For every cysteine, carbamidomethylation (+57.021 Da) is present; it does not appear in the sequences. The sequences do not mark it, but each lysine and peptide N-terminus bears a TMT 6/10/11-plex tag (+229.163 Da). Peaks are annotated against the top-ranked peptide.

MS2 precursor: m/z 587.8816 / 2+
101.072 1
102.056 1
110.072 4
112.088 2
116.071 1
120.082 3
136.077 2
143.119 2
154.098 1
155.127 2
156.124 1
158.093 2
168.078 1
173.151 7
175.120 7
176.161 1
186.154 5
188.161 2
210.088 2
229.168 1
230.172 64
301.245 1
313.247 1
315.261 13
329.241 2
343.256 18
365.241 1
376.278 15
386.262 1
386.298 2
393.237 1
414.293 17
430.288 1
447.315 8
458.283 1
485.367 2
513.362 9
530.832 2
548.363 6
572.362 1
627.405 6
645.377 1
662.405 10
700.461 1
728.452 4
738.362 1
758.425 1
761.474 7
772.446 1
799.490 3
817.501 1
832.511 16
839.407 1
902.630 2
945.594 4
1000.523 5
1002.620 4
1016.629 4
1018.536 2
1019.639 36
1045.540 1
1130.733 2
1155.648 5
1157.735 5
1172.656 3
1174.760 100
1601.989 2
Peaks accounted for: 230.172 intact tag; 315.261 a1; 343.256 b1; 376.278 y1; 386.298 a2; 414.293 b2; 430.288 y2-NH3; 447.315 y2; 485.367 a3; 513.362 b3; 548.363 y3; 627.405 b4; 645.377 y4-NH3; 662.405 y4; 700.461 a5; 728.452 b5; 761.474 y5; 799.490 b6; 832.511 y6; 1174.760 parent
First choice: IAVNTAK
Confidence: 99%
Modifications: only the fixed ones
Elemental formula: C47[13C]8H97N11[15N]2O14
Precursor error: -0.0 ppm
Matched intensity: 68%
Cleavages seen: 6 of 6
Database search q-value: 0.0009
Protein: RNA polymerase sigma factor (rpoE1, Q0K8M5)
Residues: 78-84
Measured neutral mass: 1173.749 Da

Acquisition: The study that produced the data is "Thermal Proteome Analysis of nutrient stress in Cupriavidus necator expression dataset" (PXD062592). Sample source (organism): Cupriavidus necator H16. Conditions of this sample: strain: H16; material: cells. The protease here was trypsin. The mass spectrometer was Q Exactive. These are deconvoluted peaks, so an ion of higher charge, the precursor included, can appear at its 1+ m/z.